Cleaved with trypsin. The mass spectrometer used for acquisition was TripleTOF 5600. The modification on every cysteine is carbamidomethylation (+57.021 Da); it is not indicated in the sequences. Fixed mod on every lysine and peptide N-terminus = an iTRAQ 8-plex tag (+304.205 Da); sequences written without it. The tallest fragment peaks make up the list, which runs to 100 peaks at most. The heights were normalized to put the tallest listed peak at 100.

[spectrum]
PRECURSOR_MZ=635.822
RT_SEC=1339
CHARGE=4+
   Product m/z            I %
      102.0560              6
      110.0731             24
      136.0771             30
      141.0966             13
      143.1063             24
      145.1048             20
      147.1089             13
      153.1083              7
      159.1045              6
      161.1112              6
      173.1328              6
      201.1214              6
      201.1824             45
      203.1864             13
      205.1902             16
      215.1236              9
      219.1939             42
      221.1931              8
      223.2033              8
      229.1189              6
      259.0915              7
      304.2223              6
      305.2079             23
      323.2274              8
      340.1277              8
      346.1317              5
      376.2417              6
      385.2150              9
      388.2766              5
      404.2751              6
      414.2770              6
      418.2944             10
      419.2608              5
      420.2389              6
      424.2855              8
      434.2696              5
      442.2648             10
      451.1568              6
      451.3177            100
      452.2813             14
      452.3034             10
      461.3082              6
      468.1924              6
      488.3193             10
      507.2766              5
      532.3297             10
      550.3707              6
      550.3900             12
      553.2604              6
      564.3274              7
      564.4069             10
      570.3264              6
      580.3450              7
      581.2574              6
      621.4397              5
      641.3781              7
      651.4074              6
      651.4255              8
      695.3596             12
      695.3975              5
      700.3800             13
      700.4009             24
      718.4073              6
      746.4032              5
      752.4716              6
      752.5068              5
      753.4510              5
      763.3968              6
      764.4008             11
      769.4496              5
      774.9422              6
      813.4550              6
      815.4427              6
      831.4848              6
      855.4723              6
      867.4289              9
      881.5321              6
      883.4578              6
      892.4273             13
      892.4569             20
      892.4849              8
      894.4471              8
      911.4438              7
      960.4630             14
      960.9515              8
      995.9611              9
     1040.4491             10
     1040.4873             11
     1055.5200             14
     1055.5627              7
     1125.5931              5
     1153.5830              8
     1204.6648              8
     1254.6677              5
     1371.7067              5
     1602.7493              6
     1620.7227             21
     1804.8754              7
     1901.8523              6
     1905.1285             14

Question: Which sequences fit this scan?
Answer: FQDSEELQSHDLADAVK
Certainty: 0.99

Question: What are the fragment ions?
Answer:
| m/z | ion |
|---|---|
| 451.3177 | y1 |
| 550.3900 | y2 |
| 815.4427 | y12^2 |
| 452.2813 | b1 |
| 580.3450 | b2 |
| 695.3596 | b3 |
| 911.4438 | b5 |
| 1040.4873 | b6 |
| 1153.5830 | b7 |
| 1620.7227 | b11 |
| 867.4289 | b12^2 |
| 1804.8754 | b13 |
| 960.4630 | b14^2 |
| 995.9611 | b15^2 |
| 764.4008 | b4-H2O |
| 1602.7493 | b11-H2O |
| 1901.8523 | b14-H2O |
| 424.2855 | a1 |
| 340.1277 | internal SHD |
| 102.0560 | immonium E |
| 110.0731 | immonium H |

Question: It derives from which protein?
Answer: GPI-anchor transamidase (Ahy_B04g072845, A0A444ZNW8), residues 172 to 188; number of other genes with the same peptide: 1.

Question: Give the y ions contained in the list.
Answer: y1, y2 and y12.

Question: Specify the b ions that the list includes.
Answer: b1, b2, b3, b5, b6, b7, b11, b12, b13, b14 and b15.